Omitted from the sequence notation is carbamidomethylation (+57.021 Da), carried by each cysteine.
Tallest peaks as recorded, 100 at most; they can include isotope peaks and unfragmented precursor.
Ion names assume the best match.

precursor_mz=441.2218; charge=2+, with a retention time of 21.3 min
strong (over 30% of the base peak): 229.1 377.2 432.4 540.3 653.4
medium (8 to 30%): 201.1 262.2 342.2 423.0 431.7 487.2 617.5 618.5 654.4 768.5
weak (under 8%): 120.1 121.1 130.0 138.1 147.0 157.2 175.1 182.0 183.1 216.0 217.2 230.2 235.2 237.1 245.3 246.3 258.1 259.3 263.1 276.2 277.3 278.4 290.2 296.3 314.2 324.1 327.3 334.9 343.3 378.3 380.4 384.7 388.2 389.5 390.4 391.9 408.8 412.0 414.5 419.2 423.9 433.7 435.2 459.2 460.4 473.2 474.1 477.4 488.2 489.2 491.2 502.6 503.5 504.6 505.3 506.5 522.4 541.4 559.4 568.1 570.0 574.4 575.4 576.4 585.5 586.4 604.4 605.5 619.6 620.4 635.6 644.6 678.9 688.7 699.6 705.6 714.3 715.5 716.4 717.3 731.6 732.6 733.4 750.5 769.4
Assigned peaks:
175.1	y1
377.2	y3
540.3	y4
653.4	y5
327.3	y5++
768.5	y6
229.1	b2
342.2	b3
505.3	b4
487.2	b4-H2O
201.1	a2
477.4	a4
432.4	parent-H2O++
378.3	y3 isotope
488.2	b4-H2O isotope
506.5	b4 isotope
541.4	y4 isotope
654.4	y5 isotope
769.4	y6 isotope
Peptide matches:
* IDLYSDR, 0.85
* IDIYSDR, 0.15
I/L variants: identical fragment masses.
PTMs: none
Theoretical neutral mass: 880.4290 Da
Share of listed intensity explained: 65%

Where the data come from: The sample: organism: bioreactor sludge microbial community; material: anaerobic bioreactor sludge; treatment: oleate (C18:1); medium: oleate; extract: SDS-PAGE gel fraction, trypsin digest; method: nanoLC-MS/MS, LTQ-Orbitrap. Digestion: trypsin. The peptide ions were fragmented by CID. Fragment tolerance: 0.5 m/z.